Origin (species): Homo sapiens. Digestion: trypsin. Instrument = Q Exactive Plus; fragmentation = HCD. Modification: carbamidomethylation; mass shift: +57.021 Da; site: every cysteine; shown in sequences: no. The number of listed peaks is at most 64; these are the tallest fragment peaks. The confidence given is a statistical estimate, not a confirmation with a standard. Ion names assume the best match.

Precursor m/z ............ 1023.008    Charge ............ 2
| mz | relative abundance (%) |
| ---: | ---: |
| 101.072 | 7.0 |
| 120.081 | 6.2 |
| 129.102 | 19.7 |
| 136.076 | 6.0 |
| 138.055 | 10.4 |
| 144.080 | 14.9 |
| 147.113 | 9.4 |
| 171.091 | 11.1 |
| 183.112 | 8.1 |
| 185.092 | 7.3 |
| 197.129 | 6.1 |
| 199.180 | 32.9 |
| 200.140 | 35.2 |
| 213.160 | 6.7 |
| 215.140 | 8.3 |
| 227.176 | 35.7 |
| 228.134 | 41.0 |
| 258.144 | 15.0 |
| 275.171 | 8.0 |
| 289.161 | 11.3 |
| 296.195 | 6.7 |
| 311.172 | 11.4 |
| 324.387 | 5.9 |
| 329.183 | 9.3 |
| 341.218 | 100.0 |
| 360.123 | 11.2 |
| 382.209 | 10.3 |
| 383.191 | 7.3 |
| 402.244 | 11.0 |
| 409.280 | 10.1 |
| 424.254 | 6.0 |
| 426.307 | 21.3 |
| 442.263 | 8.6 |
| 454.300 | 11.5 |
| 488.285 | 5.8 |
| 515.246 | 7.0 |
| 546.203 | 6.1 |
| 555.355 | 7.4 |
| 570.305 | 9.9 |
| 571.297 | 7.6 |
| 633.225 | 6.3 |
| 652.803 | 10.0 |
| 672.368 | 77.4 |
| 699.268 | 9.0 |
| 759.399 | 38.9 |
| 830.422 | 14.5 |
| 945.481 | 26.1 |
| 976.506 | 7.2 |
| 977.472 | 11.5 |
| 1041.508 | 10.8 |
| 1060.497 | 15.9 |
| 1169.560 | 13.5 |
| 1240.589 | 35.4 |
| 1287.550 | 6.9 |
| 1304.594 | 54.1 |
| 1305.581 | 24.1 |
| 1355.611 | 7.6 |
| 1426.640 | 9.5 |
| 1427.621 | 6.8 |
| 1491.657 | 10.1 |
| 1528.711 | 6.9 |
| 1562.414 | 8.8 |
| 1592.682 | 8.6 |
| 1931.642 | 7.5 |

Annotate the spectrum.
147.113,y(1)
275.171,y(2)
488.285,y(4)
672.368,y(6)
759.399,y(7)
945.481,y(8)
1060.497,y(9)
1304.594,y(11)
652.803,y(11)++
227.176,b(2)
341.218,b(3)
454.300,b(4)
555.355,b(5)
129.102,y(1)-H2O
258.144,y(2)-NH3
1240.589,y(11)-CH4SO
199.180,a(2)
426.307,a(4)
185.092,int. SP
197.129,int. IT-H2O
200.140,int. LN-CO
215.140,int. IT
228.134,int. LN
311.172,int. NIT-H2O
329.183,int. NIT
360.123,int. DPM(ox)
442.263,int. LNIT
546.203,int. PM(ox)DW
101.072,immonium Q

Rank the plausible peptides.
LLNITADPM(ox)DWSPSNVQK
Posterior probability: 0.99

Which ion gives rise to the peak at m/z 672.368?
For m/z 672.368, the assignment is y(6): the last 6 residues (PSNVQK), charge 1+.

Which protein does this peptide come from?
SAM pointed domain-containing Ets transcription factor (SPDEF, O95238), residues 140 to 157.